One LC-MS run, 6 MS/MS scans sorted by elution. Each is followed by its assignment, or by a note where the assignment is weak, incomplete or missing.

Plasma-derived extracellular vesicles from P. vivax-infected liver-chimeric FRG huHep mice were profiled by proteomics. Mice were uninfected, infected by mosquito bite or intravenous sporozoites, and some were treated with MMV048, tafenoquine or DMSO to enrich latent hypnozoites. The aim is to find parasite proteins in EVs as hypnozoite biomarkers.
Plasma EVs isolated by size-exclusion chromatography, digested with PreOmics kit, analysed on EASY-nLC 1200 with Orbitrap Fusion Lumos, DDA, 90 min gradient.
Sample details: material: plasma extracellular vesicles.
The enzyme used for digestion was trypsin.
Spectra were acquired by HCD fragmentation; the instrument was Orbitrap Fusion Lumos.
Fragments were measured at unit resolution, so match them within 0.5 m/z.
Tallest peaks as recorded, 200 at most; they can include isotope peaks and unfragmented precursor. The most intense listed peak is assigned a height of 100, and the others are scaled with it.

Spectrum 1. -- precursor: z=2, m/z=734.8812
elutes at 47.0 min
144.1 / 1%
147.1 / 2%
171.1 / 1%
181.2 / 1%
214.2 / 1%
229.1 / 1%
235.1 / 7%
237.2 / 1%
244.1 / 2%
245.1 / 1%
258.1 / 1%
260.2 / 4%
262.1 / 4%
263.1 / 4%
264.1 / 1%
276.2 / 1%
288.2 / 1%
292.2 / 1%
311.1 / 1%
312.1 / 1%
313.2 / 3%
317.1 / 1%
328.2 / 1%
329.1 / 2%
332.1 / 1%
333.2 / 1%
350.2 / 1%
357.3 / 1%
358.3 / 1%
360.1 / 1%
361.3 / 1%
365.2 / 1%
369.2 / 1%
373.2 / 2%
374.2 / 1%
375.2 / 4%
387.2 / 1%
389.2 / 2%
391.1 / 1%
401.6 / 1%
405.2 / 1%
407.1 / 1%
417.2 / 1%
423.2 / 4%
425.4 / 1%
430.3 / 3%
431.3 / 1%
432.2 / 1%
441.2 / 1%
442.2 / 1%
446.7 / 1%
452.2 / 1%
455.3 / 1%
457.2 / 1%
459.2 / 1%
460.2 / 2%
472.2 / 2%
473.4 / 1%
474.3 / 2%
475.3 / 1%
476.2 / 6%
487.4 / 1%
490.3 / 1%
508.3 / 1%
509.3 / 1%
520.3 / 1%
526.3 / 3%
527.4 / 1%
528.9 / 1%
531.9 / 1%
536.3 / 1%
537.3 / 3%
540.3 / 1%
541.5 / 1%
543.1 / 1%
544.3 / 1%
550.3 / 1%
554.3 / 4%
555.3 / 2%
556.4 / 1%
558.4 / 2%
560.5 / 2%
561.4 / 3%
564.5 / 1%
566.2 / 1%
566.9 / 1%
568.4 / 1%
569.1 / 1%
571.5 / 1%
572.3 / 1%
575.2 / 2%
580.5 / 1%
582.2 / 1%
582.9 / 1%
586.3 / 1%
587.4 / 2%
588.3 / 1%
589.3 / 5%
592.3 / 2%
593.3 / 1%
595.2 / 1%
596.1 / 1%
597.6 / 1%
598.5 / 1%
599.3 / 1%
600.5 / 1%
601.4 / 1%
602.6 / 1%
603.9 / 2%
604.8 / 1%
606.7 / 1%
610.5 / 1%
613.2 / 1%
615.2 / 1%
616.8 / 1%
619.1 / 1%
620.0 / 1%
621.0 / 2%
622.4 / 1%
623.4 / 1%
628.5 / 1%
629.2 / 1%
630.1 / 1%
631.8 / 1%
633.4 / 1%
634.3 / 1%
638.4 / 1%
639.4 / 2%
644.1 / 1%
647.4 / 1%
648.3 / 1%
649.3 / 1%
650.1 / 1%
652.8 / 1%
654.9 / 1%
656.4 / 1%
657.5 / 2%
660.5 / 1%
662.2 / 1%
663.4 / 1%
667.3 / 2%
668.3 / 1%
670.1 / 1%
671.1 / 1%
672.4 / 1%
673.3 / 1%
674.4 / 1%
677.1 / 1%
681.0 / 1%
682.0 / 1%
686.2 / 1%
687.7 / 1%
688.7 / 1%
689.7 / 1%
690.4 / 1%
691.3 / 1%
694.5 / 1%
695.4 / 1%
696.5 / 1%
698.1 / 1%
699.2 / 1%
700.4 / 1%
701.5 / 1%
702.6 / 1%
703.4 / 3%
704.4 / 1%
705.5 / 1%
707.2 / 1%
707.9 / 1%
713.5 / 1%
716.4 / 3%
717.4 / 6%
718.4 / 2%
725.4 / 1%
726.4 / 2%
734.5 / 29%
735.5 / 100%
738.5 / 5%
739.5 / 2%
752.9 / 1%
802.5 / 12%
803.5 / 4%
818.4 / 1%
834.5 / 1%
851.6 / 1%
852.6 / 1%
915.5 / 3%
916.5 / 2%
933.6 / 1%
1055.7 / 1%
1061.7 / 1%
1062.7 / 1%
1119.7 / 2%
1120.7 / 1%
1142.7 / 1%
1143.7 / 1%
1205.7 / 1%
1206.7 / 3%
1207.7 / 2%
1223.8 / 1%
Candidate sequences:
1. M[Dioxidation]VSGFIPM[Oxidation]KPSVK (confidence 0.80)
2. something else (confidence 0.20)
Fragment matches:
  147.1 y1
  430.3 y4
  558.4 y5
  802.5 y7
  915.5 y8
  1062.7 y9
  1119.7 y10
  1206.7 y11
  263.1 b2
  350.2 b3
  407.1 b4
  554.3 b5
  667.3 b6
  332.1 b3-H2O
  389.2 b4-H2O
  536.3 b5-H2O
  649.3 b6-H2O
  235.1 a2
  526.3 a5
  431.3 y4 iso1
  555.3 b5 iso1
  803.5 y7 iso1
  916.5 y8 iso1
  1120.7 y10 iso1
  1207.7 y11 iso1

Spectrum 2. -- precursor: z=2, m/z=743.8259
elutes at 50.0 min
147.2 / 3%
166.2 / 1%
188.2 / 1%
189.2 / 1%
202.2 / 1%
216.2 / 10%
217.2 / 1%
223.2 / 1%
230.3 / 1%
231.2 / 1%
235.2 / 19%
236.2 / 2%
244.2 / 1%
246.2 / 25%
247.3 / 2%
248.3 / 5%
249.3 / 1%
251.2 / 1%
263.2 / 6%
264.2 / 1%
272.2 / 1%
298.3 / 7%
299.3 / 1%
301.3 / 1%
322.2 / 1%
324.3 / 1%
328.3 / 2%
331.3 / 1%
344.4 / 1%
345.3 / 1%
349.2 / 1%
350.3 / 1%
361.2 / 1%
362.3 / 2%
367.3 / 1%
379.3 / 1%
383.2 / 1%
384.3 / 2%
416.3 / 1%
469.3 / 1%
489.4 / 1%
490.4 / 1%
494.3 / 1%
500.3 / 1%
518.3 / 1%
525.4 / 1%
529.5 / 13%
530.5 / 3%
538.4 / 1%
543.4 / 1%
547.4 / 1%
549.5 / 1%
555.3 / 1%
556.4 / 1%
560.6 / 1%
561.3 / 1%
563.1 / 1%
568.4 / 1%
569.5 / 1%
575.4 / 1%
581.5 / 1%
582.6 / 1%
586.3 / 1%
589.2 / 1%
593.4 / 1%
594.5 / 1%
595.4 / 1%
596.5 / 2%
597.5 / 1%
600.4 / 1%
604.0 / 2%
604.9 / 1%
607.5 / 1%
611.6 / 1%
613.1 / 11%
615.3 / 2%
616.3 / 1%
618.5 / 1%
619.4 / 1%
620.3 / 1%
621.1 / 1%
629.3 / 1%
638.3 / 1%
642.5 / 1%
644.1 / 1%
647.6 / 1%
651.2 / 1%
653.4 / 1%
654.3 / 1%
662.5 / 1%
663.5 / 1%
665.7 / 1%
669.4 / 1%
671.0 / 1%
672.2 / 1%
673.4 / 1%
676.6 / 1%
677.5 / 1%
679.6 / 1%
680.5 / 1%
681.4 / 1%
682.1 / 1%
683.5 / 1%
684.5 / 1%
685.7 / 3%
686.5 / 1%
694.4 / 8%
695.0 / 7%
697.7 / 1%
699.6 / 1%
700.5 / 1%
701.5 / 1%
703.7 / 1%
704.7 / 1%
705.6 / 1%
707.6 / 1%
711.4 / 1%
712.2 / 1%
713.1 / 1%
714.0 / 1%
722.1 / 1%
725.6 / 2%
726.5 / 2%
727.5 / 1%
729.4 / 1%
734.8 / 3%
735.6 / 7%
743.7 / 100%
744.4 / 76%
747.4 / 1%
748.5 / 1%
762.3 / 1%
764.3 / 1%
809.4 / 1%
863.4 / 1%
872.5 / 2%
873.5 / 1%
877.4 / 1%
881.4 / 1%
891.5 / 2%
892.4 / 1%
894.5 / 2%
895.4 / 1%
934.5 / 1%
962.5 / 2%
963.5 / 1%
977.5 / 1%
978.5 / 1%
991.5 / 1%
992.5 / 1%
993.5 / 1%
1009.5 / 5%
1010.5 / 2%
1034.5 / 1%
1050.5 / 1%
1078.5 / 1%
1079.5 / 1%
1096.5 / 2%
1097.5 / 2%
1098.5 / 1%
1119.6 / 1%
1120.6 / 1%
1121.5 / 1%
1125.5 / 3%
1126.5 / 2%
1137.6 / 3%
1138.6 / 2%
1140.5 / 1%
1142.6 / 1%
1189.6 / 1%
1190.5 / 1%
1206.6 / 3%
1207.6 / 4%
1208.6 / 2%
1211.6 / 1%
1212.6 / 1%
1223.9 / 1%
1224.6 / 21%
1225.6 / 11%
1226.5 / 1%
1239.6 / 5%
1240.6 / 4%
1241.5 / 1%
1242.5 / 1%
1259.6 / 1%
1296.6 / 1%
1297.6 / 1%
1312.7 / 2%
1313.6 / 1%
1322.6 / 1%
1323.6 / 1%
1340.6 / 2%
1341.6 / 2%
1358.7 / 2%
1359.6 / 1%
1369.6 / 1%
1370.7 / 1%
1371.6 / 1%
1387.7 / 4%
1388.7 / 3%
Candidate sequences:
1. VYSQDFEAYNTK + a sodium ion in place of a proton (+21.982 Da) (site open) (confidence 0.90)
Fragment matches:
  147.2 y1
  248.3 y2
  362.3 y3
  525.4 y4
  596.5 y5
  872.5 y7
  1009.5 y8
  1137.6 y9
  1224.6 y10
  613.1 y10 2+
  1387.7 y11
  694.4 y11 2+
  263.2 b2
  350.3 b3
  615.3 b5
  891.5 b7
  962.5 b8
  1125.5 b9
  1239.6 b10
  1340.6 b11
  345.3 y3-NH3
  991.5 y8-H2O
  992.5 y8-NH3
  1119.6 y9-H2O
  1120.6 y9-NH3
  1206.6 y10-H2O
  1207.6 y10-NH3
  1369.6 y11-H2O
  1370.7 y11-NH3
  1322.6 b11-H2O
  1323.6 b11-NH3
  235.2 a2
  1097.5 a9
  1312.7 a11
  734.8 parent-H2O 2+
  597.5 y5 iso1
  616.3 b5 iso1
  892.4 b7 iso1
  963.5 b8 iso1
  993.5 y8-NH3 iso1
  1010.5 y8 iso1
  1121.5 y9-NH3 iso1
  1126.5 b9 iso1
  1138.6 y9 iso1
  1208.6 y10-NH3 iso1
  1225.6 y10 iso1
  1240.6 b10 iso1
  1341.6 b11 iso1
  1371.6 y11-NH3 iso1
  1388.7 y11 iso1

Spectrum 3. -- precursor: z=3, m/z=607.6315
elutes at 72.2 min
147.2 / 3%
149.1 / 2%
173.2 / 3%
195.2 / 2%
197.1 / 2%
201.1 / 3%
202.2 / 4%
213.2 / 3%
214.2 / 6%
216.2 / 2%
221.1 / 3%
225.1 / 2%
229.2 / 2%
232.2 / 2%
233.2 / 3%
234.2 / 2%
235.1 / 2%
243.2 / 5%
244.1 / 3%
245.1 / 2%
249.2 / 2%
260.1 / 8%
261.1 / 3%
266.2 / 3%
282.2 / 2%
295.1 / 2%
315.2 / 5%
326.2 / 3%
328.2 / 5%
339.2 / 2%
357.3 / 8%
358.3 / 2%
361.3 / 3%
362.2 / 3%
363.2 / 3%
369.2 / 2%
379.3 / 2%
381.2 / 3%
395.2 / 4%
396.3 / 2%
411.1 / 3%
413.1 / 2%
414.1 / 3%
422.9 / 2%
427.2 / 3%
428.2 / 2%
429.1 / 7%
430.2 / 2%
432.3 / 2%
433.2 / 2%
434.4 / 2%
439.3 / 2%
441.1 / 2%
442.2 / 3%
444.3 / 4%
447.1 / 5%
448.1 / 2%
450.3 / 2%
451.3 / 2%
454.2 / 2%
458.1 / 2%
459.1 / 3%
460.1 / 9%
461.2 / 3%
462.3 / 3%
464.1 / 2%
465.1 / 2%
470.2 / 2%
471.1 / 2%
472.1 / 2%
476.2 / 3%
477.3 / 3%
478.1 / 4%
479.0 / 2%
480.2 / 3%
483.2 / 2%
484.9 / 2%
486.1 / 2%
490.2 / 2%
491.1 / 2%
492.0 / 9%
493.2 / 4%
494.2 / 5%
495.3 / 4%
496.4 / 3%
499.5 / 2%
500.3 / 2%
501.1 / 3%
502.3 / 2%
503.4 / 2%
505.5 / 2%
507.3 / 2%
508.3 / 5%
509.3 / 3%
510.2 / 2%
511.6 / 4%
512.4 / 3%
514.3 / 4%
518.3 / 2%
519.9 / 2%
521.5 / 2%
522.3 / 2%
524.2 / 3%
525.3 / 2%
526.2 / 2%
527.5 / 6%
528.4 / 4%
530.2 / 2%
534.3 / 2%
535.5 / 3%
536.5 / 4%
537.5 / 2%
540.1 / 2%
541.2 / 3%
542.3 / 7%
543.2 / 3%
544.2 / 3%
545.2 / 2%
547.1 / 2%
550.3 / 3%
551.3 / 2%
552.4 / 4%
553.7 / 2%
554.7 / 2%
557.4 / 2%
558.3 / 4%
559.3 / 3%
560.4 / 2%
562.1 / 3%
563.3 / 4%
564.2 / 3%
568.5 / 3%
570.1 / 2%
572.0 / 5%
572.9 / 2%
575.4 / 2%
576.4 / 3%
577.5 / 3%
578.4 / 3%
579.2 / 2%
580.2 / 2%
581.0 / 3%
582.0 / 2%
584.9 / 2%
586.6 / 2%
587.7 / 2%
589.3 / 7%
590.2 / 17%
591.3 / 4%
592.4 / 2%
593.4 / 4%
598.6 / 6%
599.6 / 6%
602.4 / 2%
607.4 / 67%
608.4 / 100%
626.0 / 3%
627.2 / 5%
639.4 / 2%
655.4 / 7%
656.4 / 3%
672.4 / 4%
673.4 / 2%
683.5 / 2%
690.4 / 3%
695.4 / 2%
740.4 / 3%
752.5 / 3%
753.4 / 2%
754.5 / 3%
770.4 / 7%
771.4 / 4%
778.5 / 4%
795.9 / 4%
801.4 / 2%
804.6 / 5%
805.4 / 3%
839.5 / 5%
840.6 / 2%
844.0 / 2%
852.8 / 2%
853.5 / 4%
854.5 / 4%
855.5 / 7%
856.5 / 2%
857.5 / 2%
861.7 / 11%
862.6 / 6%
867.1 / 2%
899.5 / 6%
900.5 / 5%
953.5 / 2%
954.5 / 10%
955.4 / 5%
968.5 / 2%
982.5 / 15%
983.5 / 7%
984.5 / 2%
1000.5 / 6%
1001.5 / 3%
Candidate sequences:
1. VNQNLVYESGSLNFSK and a sodium ion in place of a proton (+21.982 Da), position not fixed by the fragments (confidence 0.90)
Fragment matches:
  147.2 y1
  381.2 y3
  695.4 y6
  752.5 y7
  839.5 y8
  804.6 y14 2+
  861.7 y15 2+
  214.2 b2
  982.5 b8
  492.0 b8 2+
  840.6 y8 iso1
  983.5 b8 iso1

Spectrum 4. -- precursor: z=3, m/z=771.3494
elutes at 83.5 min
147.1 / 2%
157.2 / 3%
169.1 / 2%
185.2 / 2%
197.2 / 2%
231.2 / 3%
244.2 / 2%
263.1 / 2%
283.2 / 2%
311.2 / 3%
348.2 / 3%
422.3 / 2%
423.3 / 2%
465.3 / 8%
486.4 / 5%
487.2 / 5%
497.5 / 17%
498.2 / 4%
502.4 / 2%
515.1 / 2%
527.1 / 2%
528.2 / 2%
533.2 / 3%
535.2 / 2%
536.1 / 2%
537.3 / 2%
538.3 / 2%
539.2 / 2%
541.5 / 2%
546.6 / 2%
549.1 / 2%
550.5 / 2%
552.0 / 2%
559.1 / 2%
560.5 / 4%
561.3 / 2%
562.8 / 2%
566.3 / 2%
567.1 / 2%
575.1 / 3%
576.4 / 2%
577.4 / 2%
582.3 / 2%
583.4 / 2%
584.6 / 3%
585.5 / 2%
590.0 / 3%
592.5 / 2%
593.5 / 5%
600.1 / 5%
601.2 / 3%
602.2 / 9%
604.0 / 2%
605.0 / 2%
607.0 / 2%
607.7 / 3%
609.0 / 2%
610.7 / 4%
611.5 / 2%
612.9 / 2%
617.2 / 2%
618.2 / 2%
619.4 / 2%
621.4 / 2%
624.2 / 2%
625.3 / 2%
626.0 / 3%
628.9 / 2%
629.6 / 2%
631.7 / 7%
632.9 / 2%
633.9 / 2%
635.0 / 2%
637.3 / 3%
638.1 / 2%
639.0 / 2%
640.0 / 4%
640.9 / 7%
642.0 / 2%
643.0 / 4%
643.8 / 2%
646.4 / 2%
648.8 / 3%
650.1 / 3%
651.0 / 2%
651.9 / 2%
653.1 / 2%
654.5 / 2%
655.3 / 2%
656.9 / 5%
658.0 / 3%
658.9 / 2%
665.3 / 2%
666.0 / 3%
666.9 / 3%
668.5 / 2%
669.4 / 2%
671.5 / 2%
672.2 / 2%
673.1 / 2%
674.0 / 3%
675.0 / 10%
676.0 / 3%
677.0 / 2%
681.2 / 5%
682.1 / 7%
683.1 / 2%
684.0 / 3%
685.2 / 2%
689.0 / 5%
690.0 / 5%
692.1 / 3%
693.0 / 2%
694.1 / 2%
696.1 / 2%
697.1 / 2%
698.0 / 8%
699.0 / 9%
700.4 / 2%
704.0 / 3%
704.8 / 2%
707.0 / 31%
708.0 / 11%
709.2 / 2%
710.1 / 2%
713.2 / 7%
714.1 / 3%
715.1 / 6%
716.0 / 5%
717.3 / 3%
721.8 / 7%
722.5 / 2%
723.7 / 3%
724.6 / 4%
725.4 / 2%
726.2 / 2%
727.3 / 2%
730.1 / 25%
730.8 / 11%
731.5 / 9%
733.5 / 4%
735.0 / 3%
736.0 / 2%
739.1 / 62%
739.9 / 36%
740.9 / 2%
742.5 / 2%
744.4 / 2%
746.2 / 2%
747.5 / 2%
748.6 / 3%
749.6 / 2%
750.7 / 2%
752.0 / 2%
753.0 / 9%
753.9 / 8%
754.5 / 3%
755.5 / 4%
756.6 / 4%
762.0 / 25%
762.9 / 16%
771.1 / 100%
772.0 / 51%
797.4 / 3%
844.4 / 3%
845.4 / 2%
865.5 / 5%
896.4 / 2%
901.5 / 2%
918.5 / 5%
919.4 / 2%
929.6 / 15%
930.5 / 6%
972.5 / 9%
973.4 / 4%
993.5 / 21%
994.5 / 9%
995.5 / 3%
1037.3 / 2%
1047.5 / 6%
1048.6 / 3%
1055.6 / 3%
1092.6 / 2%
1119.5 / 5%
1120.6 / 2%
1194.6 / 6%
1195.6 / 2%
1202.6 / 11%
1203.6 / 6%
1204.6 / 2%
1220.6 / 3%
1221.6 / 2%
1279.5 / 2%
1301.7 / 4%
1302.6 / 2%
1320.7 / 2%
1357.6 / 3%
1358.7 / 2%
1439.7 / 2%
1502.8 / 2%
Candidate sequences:
1. DSFHLDEQFTVPVEMM[Dioxidation]QAR (confidence 0.75)
2. DSFHLDEQFTVPVEM[Dioxidation]MQAR (confidence 0.15)
Fragment matches (top candidate):
  537.3 y4
  896.4 y7
  993.5 y8
  497.5 y8 2+
  1092.6 y9
  600.1 b5
  715.1 b6
  844.4 b7
  972.5 b8
  1119.5 b9
  1220.6 b10
  1202.6 b10-H2O
  602.2 b10-H2O 2+ or b10-NH3 2+
  973.4 b8 iso1
  994.5 y8 iso1
  1120.6 b9 iso1
  1203.6 b10-H2O iso1
  1221.6 b10 iso1

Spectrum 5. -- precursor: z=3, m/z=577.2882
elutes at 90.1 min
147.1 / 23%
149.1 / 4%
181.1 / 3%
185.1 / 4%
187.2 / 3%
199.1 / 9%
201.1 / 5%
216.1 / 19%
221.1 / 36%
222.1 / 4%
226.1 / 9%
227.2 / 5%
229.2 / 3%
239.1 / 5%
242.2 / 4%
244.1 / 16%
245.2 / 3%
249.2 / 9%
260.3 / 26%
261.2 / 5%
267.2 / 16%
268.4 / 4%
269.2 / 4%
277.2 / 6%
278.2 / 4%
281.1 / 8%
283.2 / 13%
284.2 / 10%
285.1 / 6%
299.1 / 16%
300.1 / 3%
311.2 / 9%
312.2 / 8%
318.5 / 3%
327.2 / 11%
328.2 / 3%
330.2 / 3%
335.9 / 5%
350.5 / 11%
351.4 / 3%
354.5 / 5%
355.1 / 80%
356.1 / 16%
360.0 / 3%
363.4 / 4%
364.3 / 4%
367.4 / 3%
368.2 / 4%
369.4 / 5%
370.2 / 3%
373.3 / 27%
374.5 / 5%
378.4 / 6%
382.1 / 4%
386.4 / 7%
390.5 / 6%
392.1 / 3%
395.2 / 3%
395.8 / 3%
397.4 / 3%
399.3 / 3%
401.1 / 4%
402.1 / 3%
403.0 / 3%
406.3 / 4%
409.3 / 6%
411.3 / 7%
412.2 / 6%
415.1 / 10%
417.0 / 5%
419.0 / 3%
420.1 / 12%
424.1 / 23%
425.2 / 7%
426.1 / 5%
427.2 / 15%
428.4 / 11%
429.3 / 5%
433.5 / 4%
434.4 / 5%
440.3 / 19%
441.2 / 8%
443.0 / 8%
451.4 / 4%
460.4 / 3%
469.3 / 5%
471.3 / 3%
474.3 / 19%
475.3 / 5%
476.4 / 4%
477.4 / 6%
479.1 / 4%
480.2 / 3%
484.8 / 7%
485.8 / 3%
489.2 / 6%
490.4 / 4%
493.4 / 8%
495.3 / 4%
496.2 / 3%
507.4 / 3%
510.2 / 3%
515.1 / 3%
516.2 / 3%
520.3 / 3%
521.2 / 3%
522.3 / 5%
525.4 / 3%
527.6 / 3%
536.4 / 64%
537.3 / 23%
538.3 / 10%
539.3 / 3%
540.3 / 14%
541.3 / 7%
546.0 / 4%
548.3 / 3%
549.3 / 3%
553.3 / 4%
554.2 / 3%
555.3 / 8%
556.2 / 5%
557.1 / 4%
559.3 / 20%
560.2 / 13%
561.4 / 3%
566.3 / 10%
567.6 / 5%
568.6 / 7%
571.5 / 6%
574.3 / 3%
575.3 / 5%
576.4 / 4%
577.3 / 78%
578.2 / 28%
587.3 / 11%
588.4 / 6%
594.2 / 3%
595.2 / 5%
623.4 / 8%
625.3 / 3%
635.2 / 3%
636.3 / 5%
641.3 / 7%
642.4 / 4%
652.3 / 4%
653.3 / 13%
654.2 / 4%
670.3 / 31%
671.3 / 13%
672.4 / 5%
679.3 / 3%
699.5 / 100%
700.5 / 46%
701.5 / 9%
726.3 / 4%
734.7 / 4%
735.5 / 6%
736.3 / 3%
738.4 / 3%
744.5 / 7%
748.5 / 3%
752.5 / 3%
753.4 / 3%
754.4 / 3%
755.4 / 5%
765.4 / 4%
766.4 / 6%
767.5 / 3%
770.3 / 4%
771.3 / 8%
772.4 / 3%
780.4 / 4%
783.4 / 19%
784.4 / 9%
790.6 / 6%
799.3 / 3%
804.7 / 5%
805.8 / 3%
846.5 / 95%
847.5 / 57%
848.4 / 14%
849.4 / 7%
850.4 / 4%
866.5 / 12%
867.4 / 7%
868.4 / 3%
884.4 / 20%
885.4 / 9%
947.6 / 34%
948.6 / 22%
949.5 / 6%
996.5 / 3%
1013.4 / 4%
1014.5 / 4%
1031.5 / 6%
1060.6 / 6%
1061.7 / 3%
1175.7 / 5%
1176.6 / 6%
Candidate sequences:
1. ESLPVSGEESQLTPEK (confidence 0.85)
2. something else (confidence 0.15)
Precursor mass error: +0.6 ppm
Fragment matches:
  147.1 y1
  373.3 y3
  474.3 y4
  587.3 y5
  1060.6 y9
  559.3 y10 2+
  330.2 b3
  427.2 b4
  670.3 b7
  799.3 b8
  199.1 b2-H2O
  783.4 b15-H2O 2+
  374.5 y3 iso1
  475.3 y4 iso1
  671.3 b7 iso1
  1061.7 y9 iso1

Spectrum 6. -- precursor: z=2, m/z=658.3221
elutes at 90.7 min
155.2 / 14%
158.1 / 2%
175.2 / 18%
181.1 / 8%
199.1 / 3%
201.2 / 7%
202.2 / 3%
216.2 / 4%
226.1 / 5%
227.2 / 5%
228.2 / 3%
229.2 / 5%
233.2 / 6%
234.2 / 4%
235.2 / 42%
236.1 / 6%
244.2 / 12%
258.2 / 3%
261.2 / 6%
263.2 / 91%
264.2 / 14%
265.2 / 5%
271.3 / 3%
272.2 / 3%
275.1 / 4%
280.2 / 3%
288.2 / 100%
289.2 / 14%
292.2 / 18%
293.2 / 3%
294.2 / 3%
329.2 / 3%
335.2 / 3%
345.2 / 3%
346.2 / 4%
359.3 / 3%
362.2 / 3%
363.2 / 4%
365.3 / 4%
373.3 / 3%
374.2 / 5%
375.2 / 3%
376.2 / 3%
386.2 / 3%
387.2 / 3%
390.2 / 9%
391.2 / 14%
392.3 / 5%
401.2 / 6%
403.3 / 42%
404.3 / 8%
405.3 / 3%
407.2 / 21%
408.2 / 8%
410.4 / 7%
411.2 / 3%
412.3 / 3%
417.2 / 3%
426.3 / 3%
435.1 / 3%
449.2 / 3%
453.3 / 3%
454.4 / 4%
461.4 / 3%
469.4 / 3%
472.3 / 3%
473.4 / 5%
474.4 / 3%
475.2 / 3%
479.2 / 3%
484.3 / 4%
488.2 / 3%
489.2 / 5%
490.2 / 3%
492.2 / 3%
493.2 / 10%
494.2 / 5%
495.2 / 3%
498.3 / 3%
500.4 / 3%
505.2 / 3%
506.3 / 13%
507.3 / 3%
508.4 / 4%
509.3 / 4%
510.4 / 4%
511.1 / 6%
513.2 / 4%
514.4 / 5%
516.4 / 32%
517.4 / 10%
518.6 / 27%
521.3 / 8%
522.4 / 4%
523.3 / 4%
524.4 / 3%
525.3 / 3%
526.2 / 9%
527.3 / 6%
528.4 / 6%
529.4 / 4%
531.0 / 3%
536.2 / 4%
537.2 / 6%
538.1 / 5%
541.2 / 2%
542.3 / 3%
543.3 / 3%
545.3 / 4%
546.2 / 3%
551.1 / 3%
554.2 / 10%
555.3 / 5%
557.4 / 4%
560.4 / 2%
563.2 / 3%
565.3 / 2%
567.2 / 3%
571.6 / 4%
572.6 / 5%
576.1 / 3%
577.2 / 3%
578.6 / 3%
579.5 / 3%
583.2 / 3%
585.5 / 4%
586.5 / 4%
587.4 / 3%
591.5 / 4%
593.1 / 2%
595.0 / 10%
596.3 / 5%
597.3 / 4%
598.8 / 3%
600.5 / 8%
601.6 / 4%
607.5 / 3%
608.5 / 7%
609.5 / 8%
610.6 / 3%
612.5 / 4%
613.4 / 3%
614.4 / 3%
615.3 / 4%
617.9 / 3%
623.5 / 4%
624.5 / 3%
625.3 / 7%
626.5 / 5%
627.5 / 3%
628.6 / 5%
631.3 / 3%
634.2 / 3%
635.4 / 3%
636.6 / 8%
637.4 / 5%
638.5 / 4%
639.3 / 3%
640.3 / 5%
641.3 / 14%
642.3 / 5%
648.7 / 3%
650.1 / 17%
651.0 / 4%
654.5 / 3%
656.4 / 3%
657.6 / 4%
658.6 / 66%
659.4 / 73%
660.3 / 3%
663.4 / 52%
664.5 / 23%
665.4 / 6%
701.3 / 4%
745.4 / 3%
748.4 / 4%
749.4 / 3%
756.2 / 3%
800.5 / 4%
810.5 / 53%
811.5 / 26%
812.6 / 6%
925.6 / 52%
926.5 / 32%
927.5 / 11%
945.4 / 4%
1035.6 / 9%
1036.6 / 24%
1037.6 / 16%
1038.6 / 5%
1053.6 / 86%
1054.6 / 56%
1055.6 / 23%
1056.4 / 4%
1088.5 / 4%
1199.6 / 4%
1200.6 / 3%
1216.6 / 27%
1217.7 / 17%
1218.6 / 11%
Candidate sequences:
1. VM[Dioxidation]QDFFIDLR (confidence 0.90)
Precursor mass error: +1.4 ppm
Fragment matches:
  175.2 y1
  288.2 y2
  403.3 y3
  516.4 y4
  663.4 y5
  810.5 y6
  925.6 y7
  1053.6 y8
  1216.6 y9
  263.2 b2
  391.2 b3
  506.3 b4
  800.5 b6
  1035.6 y8-H2O
  1036.6 y8-NH3
  374.2 b3-NH3
  488.2 b4-H2O
  489.2 b4-NH3
  235.2 a2
  392.3 b3 iso1
  404.3 y3 iso1
  507.3 b4 iso1
  517.4 y4 iso1
  664.5 y5 iso1
  811.5 y6 iso1
  926.5 y7 iso1
  1037.6 y8-NH3 iso1
  1054.6 y8 iso1
  1217.7 y9 iso1